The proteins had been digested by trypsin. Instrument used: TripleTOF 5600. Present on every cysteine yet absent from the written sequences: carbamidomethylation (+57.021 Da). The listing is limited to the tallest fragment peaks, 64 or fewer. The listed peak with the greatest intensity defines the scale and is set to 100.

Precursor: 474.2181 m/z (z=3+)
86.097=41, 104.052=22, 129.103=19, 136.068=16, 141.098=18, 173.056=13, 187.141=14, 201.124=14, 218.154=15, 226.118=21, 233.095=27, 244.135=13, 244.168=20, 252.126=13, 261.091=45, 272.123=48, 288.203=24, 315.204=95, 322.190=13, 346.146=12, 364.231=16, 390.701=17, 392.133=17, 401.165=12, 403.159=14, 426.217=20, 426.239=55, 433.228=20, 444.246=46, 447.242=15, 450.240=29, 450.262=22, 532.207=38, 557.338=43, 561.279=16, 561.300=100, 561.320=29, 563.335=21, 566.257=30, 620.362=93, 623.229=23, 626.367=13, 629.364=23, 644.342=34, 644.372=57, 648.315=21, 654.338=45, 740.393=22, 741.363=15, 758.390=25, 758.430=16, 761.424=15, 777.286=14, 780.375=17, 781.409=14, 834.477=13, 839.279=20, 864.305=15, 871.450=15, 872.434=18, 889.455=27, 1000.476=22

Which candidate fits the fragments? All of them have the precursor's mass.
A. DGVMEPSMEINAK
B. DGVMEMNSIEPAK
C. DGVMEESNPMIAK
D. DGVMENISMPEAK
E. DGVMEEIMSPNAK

DGVMEMNSIEPAK (B). The counts of b and y ions that match are 6 for A, 13 for B, 6 for C, 7 for D and 6 for E.

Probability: 99%
Interpreted peaks: 218.154 y2 +AK, 315.204 y3 +P, 444.246 y4 +E, 557.338 y5 +I, 644.372 y6 +S, 758.390 y7 +N, 889.455 y8 +M, 173.056 b2 +DG, 272.123 b3 +V, 403.159 b4 +M, 532.207 b5 +E, 777.286 b7 +MN, 864.305 b8 +S, 129.103 y1-H2O, 201.124 y2-NH3, 426.239 y4-H2O, 740.393 y7-H2O, 741.363 y7-NH3, 871.450 y8-H2O, 872.434 y8-NH3, 1000.476 y9-H2O, 566.257 y10-H2O^2, 233.095 int(ME-CO), 261.091 int(ME), 392.133 int(MEM), 86.097 imm L/I, 104.052 imm M